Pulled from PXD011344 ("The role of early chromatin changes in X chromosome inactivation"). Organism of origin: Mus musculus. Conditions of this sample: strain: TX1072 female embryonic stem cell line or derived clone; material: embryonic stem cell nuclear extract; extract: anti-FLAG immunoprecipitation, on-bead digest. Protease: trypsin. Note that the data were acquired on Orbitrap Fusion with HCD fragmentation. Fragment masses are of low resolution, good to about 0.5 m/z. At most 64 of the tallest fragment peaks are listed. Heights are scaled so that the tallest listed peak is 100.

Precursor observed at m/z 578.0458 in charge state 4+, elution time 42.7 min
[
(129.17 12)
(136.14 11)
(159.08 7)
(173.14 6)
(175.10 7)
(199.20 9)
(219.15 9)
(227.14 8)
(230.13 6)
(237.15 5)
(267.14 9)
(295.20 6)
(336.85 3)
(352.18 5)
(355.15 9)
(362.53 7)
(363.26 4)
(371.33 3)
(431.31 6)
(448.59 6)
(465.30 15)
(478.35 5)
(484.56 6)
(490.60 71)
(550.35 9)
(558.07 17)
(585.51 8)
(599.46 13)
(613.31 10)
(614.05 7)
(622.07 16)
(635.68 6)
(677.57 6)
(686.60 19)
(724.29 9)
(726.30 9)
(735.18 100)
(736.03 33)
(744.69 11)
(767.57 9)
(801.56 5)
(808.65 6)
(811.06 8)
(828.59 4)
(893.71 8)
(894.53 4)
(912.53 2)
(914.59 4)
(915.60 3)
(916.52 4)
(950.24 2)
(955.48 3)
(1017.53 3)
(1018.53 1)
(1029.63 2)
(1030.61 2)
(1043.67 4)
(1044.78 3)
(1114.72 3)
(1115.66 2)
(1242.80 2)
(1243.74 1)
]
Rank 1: YMTQMSVPEQAELEKLKQR (confident)
Modified residues: none; Theoretical neutral mass: 2308.1555 Da; Mass error: -0.6 ppm; Explained intensity: 55%; Cleavages seen: 12 of 18; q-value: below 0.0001; Source protein: Pericentriolar material 1 protein (Pcm1, Q9R0L6)
Fragment annotation:
immonium Y	136.14
y1	175.10
a2	267.14
b2	295.20
y5^2	336.85
y3	431.31
y12^3	490.60
y9^2	558.07
y10-NH3^2 or y10-H2O^2	613.31
y10^2	622.07
y11^2	686.60
b6-H2O	724.29
y12-H2O^2 or y12-NH3^2	726.30
y12^2	735.18
y6	801.56
y15^2	893.71
y7	914.59
y8	1043.67
y8 iso1	1044.78
y9	1114.72
y9 iso1	1115.66
y10	1242.80
y10 iso1	1243.74